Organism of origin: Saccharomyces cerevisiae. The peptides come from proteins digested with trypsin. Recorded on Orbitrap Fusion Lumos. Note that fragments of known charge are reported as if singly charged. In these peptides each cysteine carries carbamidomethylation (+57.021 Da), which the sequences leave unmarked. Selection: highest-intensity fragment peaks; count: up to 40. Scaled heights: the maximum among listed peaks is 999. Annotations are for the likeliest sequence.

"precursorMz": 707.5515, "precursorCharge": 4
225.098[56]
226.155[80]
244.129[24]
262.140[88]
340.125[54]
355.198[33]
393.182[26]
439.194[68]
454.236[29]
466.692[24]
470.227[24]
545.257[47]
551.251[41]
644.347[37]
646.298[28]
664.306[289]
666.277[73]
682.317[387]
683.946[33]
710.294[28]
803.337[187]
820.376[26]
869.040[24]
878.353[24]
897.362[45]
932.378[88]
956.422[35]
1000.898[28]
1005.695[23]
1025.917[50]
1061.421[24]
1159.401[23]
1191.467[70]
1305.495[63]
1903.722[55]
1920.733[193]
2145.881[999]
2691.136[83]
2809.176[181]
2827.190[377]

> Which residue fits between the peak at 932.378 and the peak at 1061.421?
The gap comes to 129.043. The residue that fits is glutamate (E), residue mass 129.043.

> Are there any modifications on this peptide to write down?
The answer is no.

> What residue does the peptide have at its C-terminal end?
K (lysine).

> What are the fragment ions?
225.098 (b2), 226.155 (PK internal), 244.129 (y2-H2O), 262.140 (y2), 340.125 (b3), 355.198 (PKE internal), 393.182 (y3), 439.194 (b4), 454.236 (b8++), 466.692 (y8++), 470.227 (DPKE internal), 551.251 (y5), 664.306 (b6-H2O), 666.277 (y6), 682.317 (b6), 803.337 (y7), 932.378 (y8), 1061.421 (y9), 1305.495 (y11), 1903.722 (y16-NH3), 1920.733 (y16), 2145.881 (y18), 2827.190 (precursor)

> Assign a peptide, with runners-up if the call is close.
HSDVKDPKEDEELDEEEHDSAMDK
Confidence: 99%

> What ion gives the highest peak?
m/z 2145.881 is y18: the last 18 residues (PKEDEELDEEEHDSAMDK), charge 1+.

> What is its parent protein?
U3 small nucleolar RNA-associated protein MPP10 (MPP10, P47083), residues 248 to 271.

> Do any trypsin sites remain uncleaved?
2, namely after K5 and K8.